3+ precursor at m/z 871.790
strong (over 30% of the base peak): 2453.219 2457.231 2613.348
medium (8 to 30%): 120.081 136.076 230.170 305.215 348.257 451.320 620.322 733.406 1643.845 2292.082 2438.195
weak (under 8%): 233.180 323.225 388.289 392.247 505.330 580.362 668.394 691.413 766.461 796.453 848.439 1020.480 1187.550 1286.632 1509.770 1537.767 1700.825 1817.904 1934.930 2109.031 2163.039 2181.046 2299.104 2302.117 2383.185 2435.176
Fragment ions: nothing assigned
Possible sequences: no reliable match

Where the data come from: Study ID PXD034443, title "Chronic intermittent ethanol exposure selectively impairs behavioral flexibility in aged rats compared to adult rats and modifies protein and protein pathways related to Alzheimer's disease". Sample species: Rattus norvegicus. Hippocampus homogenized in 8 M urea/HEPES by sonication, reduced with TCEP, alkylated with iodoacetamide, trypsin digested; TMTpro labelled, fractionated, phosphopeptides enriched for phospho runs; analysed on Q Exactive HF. Experimental condition: material: hippocampus; time: aged (70 weeks old at start); tmt mix: ethanol gavage and water gavage rats; fraction: 19. For digestion, trypsin was used. Data were collected on Q Exactive HF.